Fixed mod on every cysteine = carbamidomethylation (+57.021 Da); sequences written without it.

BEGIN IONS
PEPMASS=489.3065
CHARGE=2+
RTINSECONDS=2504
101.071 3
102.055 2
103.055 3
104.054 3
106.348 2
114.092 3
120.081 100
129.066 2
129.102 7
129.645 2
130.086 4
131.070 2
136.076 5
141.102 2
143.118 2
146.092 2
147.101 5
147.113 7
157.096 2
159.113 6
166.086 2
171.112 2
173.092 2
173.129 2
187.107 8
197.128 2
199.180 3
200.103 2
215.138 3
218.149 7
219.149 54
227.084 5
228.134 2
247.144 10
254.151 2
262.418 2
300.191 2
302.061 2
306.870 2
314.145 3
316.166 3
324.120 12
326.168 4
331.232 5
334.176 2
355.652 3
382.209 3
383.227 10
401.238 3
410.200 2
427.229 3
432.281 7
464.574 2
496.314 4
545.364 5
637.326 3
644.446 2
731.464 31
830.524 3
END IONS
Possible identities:
- FVSVITLAK	99%
Modifications: none
Formula: C47H80N10O12
Precursor error: +2.8 ppm
Share of listed intensity explained: 69%
Bond coverage: 7 of 8
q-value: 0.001
Observed mass: 976.598 Da
Order taken from the database: F1-V2
Peak annotations: 120.08 [Imm-F] | 129.10 [y1-H2O] | 130.09 [y1-NH3] | 147.11 [y1] | 159.11 [int VS-CO] | 187.11 [int VS] | 197.13 [int IT-H2O] | 215.14 [int IT] | 218.15 [y2] | 219.15 [a2] | 247.14 [b2] | 300.19 [int SVI] | 316.17 [b3-H2O] | 331.23 [y3] | 334.18 [b3] | 401.24 [int SVIT] | 432.28 [y4] | 545.36 [y5] | 731.46 [y7]

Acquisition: The digesting enzyme was trypsin. Spectra were recorded on Q Exactive HF using HCD fragmentation.